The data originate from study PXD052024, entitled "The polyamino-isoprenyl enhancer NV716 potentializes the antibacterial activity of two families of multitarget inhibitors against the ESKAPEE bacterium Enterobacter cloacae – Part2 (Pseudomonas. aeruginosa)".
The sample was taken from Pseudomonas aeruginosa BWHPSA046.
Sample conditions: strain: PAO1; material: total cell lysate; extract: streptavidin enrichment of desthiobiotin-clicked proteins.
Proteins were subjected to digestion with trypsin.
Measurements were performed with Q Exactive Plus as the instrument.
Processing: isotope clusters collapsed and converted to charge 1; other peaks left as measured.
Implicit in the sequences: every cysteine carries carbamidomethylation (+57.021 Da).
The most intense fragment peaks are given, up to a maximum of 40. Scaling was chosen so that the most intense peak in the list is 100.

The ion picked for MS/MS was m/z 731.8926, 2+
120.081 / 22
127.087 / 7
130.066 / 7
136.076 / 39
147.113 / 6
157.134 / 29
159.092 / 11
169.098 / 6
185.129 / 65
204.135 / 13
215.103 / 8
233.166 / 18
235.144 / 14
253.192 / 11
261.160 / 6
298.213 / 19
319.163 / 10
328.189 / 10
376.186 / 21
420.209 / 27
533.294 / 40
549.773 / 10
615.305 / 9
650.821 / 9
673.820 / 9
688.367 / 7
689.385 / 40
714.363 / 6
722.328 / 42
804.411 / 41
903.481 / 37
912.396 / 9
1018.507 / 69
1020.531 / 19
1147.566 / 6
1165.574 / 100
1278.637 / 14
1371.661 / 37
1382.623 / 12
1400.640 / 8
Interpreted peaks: 147.113: y1 +K, 204.135: y2 +G, 319.163: y3 +D, 420.209: y4 +T, 533.294: y5 +L, 689.385: y7 +GV, 804.411: y8 +D, 903.481: y9 +V, 1018.507: y10 +D, 1165.574: y11 +F, 185.129: b2 +LA, 298.213: b3 +I, 1147.566: y11-H2O, 157.134: a2, 215.103: DV internal, 233.166: IF-CO internal, 261.160: IF internal, 376.186: IFD internal, 120.081: immonium F
Rank 1: LAIFDVDGVLTDGK
Chance of being right: 0.99
Monoisotopic mass: 1461.7715 Da
Matched intensity: 66%
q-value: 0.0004
Precursor neutral mass: 1461.771 Da